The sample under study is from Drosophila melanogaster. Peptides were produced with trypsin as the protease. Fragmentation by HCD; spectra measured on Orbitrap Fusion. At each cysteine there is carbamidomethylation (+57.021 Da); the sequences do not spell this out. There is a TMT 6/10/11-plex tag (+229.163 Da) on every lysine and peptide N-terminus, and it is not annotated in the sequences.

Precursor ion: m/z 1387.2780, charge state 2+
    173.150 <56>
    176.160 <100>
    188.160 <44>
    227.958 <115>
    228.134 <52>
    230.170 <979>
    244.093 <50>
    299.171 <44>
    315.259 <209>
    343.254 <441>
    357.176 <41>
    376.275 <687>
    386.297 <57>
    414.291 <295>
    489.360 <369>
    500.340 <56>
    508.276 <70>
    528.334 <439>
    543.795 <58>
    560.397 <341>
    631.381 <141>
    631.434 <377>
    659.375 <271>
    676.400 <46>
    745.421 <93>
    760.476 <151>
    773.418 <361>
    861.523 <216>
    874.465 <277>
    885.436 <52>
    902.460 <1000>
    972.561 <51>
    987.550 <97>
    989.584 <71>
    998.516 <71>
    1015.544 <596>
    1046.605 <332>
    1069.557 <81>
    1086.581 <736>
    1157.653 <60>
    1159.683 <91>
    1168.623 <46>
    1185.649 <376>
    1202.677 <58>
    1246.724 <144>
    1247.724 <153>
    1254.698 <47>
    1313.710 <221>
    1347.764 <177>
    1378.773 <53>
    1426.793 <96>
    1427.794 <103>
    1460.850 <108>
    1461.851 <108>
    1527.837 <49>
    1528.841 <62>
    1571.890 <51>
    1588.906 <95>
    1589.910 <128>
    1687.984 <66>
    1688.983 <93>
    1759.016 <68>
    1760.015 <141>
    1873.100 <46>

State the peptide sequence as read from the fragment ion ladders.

With m/z 1387.2780 and charge 2+, the precursor has a neutral mass of 2772.541 Da.

Starting from water plus a proton (19.018), the y series reads from the C-terminus:
y1 376.275: +357.257 = K(+229.16)
y2 489.360: +113.085 = L/I
y3 560.397: +71.037 = A
y4 631.434: +71.037 = A
y5 760.476: +129.042 = E
y6 861.523: +101.047 = T
y7 989.584: +128.061 = Q
y8 1046.605: +57.021 = G
y9 1159.683: +113.078 = L/I
y10 1246.724: +87.041 = S
y11 1347.764: +101.040 = T
y12 1460.850: +113.086 = L/I
y13 1588.906: +128.056 = Q
y14 1687.984: +99.078 = V
y15 1759.016: +71.032 = A
The whole peptide (MH+) lies 1014.53 above the last y ion, matching a stretch that the mass alone does not identify

Take a proton (1.007) as the start and read the b series from the N-terminus:
b1 343.254: +342.247 = L/I with the terminal +229.16
b2 414.291: +71.037 = A
b3 528.334: +114.043 = N
b4 659.375: +131.041 = M
b5 773.418: +114.043 = N
b6 902.460: +129.042 = E
b7 1015.544: +113.084 = L/I
b8 1086.581: +71.037 = A
b9 1185.649: +99.068 = V
b10 1313.710: +128.061 = Q
b11 1426.793: +113.083 = L/I
b12 1527.837: +101.044 = T

LANMNEIAVQLTSLGQTEAALK is the matched peptide, and its calculated mass is 2772.546 Da. The ladders do not distinguish L from I.

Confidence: 99%
What each peak is: 376.28 -> y1 +K, 489.36 -> y2 +L, 560.40 -> y3 +A, 631.43 -> y4 +A, 760.48 -> y5 +E, 861.52 -> y6 +T, 989.58 -> y7 +Q, 1046.61 -> y8 +G, 1159.68 -> y9 +L, 1246.72 -> y10 +S, 1347.76 -> y11 +T, 1460.85 -> y12 +L, 1588.91 -> y13 +Q, 1687.98 -> y14 +V, 1759.02 -> y15 +A, 343.25 -> b1 +L, 414.29 -> b2 +A, 528.33 -> b3 +N, 659.38 -> b4 +M, 773.42 -> b5 +N, 902.46 -> b6 +E, 1015.54 -> b7 +I, 1086.58 -> b8 +A, 1185.65 -> b9 +V, 1313.71 -> b10 +Q, 1426.79 -> b11 +L, 1527.84 -> b12 +T, 972.56 -> y7-17, 1571.89 -> y13-17, 885.44 -> b6-17, 998.52 -> b7-17, 1069.56 -> b8-17, 1168.62 -> b9-17, 315.26 -> a1, 386.30 -> a2, 500.34 -> a3, 631.38 -> a4, 745.42 -> a5, 874.47 -> a6, 987.55 -> a7, 1157.65 -> a9, 1378.77 -> parent-17^2, 228.13 -> internal VQ, 244.09 -> internal NE, 299.17 -> internal AVQ, 357.18 -> internal NEI, 230.17 -> cleaved tag, 1247.72 -> y10 13C, 1427.79 -> b11 13C, 1461.85 -> y12 13C, 1528.84 -> b12 13C, 1589.91 -> y13 13C, 1688.98 -> y14 13C, 1760.02 -> y15 13C